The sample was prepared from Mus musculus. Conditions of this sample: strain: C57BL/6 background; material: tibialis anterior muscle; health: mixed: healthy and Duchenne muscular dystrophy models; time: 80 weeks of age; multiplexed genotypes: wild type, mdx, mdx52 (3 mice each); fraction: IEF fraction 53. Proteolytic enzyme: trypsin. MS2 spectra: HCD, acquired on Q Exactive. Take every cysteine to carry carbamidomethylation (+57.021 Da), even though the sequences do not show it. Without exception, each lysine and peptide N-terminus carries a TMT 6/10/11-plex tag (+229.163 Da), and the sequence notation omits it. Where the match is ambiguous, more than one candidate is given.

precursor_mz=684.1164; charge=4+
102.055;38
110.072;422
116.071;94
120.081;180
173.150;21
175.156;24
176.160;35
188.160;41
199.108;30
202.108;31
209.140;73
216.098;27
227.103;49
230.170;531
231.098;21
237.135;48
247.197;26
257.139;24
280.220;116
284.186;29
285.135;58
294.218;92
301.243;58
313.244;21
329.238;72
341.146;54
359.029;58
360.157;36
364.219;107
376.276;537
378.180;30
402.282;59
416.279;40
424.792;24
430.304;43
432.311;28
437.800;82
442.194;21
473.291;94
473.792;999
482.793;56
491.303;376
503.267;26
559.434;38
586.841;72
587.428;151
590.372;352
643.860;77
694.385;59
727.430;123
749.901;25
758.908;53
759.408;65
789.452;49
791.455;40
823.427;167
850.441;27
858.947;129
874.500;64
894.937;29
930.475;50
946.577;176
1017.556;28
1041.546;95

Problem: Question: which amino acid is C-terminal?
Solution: K, that is, lysine.

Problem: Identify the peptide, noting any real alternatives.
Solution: KPFDPENTEEAE[Methyl]FHVDK
Estimated confidence: 90%

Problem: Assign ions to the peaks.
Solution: 376.276 y1 | 491.303 y2 | 590.372 y3 | 727.430 y4 | 364.219 y4²⁺ | 874.500 y5 | 1017.556 y6 | 587.428 b1 | 294.218 b1²⁺ | 416.279 b3²⁺ | 946.577 b4 | 473.792 b4²⁺ | 586.841 b6²⁺ | 643.860 b7²⁺ | 694.385 b8²⁺ | 758.908 b9²⁺ | 823.427 b10²⁺ | 858.947 b11²⁺ | 930.475 b12²⁺ | 473.291 y2-H2O | 749.901 b9-H2O²⁺ | 850.441 b11-NH3²⁺ | 559.434 a1 | 199.108 internal PE-CO | 209.140 internal HV-CO | 216.098 internal NT | 227.103 internal PE | 231.098 internal TE | 237.135 internal HV | 257.139 internal FH-CO | 285.135 internal FH | 341.146 internal PEN | 360.157 internal PFD | 442.194 internal PENT | 102.055 immonium E | 110.072 immonium H | 120.081 immonium F | 230.170 cleaved tag | 759.408 b9²⁺ iso1

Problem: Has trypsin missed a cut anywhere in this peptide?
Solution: There are none.

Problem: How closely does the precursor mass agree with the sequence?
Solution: Against the calculated m/z of 684.1139, the error is +3.6 ppm.

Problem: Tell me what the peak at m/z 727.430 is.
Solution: m/z 727.430: y4, the last 4 residues (HVDK), charge 1+.

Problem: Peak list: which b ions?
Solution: b1, b3, b4, b6, b7, b8, b9, b10, b11 and b12.